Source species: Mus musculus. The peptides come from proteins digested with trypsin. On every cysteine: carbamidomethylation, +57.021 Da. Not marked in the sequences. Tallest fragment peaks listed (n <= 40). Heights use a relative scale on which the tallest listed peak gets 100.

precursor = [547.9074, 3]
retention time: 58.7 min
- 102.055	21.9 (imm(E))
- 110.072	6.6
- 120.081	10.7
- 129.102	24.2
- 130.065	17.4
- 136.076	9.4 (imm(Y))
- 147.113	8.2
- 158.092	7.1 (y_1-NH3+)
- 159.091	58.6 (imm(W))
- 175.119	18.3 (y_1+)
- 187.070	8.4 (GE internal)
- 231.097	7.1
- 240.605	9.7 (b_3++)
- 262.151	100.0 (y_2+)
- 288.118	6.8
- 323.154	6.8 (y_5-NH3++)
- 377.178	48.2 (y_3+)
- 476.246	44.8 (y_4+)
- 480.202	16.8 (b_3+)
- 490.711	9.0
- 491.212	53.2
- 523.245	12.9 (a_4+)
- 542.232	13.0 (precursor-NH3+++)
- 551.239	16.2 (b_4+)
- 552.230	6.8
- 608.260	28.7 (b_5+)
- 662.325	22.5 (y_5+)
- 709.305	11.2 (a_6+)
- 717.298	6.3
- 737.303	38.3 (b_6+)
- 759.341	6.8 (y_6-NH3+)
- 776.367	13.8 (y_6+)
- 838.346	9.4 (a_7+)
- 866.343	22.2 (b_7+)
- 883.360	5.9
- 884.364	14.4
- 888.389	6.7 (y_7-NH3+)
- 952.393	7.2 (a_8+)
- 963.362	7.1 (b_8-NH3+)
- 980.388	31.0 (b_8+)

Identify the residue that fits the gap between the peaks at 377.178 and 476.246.
gap=99.068; residue=valine (V); residue mass=99.068

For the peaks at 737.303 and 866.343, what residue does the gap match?
The two peaks differ by 129.040; this matches glutamate (E), residue mass 129.043.

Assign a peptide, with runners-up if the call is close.
RYCAGEENWVDSR
Confidence: 99%